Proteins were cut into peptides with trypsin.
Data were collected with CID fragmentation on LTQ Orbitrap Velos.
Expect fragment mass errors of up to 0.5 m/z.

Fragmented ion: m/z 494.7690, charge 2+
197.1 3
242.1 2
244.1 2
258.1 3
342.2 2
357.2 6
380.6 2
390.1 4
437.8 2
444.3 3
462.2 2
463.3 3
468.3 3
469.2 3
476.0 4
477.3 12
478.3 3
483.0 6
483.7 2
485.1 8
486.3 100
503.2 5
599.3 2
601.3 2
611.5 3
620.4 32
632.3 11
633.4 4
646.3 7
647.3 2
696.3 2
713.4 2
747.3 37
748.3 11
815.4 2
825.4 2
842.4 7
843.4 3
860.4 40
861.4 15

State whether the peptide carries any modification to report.
The answer is no.

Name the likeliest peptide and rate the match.
KLDELNEK
Certainty: firm, 99%
Close rivals: n/a

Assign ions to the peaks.
y7 860.4; y6 747.3; y7 iso1 861.4; y5 632.3; y6 iso1 748.3; b3 357.2; y4 503.2; y5 iso1 633.4; y3 390.1; y2-H2O 258.1; b4-NH3 469.2; b4-H2O 468.3; b7-NH3 825.4; b6 713.4; b6-NH3 696.3; b2 242.1; b5 599.3

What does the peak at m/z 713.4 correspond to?
For m/z 713.4, the assignment is b6: the first 6 residues (KLDELN), charge 1+.

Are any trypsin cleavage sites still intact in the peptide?
No cut occurred after K1, so the count is 1.

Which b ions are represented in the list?
b2, b3, b5 and b6.

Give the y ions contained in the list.
y3, y4, y5, y6 and y7.